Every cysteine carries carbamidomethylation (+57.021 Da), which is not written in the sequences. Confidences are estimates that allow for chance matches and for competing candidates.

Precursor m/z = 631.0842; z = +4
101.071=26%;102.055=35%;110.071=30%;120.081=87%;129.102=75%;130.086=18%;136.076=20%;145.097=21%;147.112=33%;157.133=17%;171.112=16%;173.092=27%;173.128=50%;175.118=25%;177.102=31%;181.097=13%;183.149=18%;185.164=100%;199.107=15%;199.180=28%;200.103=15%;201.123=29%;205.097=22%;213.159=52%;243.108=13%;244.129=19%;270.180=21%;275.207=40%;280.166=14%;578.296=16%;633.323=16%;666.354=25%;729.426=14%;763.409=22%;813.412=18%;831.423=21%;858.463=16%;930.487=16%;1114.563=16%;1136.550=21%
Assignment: VLGFSEPTVVTAALNCVGKGMDKK
Match confidence: fairly confident
PTMs: only the fixed ones | Monoisotopic mass: 2520.3080 Da | Explained intensity: 75% | Bonds covered: 10 of 23 | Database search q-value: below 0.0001 | From protein: U4/U6 small nuclear ribonucleoprotein Prp3 (PRPF3, O43395) | Precursor neutral mass: 2520.308 Da | Residues the ladder does not order: V1-L2, F4-E6, P7-T8, V10-L14, N15-V17, G18-K19, G20-D22
Fragment ions:
- y1, 147.112
- y2, 275.207
- y5, 578.296
- y7, 763.409
- y10, 1136.550
- b2, 213.159
- b3, 270.180
- b6, 633.323
- b8, 831.423
- b9, 930.487
- y1-H2O, 129.102
- y1-NH3, 130.086
- b8-H2O, 813.412
- a2, 185.164
- TA-CO internal, 145.097
- LG internal, 171.112
- TA internal, 173.092
- TV-CO internal, 173.128
- GF-CO internal, 177.102
- PT-H2O internal, 181.097
- PT internal, 199.107
- TV internal, 201.123
- GF internal, 205.097
- DK internal, 244.129
- immonium E, 102.055
- immonium F, 120.081

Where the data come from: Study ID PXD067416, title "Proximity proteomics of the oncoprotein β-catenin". Sample organism: Homo sapiens. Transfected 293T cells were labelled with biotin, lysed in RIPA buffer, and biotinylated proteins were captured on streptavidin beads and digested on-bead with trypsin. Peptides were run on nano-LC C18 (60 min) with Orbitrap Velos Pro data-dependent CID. The sample: strain: HEK293T; material: cells, streptavidin pull-down of biotinylated proteins; treatment: biotin; dose: 500 µM biotin; time: 3 h biotin labelling; medium: DMEM with 10% fetal bovine serum. Cleaved with trypsin. Which instrument and fragmentation? LTQ Orbitrap Velos and HCD.